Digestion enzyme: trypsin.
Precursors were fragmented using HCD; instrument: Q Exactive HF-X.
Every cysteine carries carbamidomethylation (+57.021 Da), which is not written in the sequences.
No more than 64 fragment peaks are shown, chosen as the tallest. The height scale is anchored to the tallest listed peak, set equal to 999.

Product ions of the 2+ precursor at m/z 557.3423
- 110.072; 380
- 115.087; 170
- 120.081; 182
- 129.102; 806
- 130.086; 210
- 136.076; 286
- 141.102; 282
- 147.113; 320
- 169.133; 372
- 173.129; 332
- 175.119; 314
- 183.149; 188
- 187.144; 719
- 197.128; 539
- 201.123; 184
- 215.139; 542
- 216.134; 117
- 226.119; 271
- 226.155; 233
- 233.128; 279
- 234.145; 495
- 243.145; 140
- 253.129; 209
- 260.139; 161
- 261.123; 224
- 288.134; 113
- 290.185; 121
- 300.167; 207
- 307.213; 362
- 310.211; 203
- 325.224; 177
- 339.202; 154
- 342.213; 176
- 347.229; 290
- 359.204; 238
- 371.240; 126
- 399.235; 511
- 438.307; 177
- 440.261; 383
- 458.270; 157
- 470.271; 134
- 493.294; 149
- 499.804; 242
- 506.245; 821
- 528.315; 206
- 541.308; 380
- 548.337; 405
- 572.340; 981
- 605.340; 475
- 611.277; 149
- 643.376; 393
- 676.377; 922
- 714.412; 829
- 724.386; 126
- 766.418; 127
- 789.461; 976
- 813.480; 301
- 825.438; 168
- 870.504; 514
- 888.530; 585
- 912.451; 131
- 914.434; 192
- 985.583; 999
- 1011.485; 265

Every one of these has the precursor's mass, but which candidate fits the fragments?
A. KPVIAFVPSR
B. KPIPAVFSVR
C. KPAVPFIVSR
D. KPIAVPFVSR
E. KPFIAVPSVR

Result: A, KPVIAFVPSR.

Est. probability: 99%
Fragment ions: imm(F) at 120.081 | y1 at 175.119 | b2 at 226.155 | b3-18 at 307.213 | PVI internal at 310.211 | b3 at 325.224 | y3 at 359.204 | b4 at 438.307 | y4-18 at 440.261 | y4 at 458.270 | y9^2 at 493.294 | PVIAF internal at 528.315 | parent-18^2 at 548.337 | y5 at 605.340 | y6 at 676.377 | y7 at 789.461 | y8 at 888.530 | y9 at 985.583